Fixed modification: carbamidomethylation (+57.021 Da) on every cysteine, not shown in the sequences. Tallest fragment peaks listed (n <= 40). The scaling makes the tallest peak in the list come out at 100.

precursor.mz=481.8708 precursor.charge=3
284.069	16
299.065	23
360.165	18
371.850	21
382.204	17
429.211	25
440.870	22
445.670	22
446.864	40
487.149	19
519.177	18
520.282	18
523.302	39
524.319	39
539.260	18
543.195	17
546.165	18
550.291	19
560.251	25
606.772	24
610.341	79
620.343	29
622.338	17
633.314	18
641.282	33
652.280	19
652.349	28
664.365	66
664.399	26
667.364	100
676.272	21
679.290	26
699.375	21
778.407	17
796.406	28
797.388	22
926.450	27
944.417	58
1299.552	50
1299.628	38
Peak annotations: 523.302 = y4 | 610.341 = y5 | 667.364 = y6 | 796.406 = y7 | 606.772 = y11^2 | 1299.552 = y12 | 519.177 = b6 | 778.407 = y7-H2O | 641.282 = y12-H2O^2
Plausible peptides:
* SGSGDDEEGSYGRK, probability 0.99
PTMs: none
Elemental formula: C56H86N18O27
Calculated mass: 1442.5910 Da
Share of listed intensity explained: 33%
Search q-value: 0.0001
Residues whose order the peaks leave open: S1-G2, G4-D6, Y11-K14

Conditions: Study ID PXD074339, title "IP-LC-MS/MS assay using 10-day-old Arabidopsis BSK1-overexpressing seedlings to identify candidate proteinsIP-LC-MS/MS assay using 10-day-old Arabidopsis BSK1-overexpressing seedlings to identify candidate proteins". Sample origin: Arabidopsis thaliana. Recorded for this sample: material: seedlings; time: 10 days; extract: anti-GFP immunoprecipitation. Peptides were produced with trypsin as the protease. Note that the data were acquired on timsTOF Pro with CID fragmentation.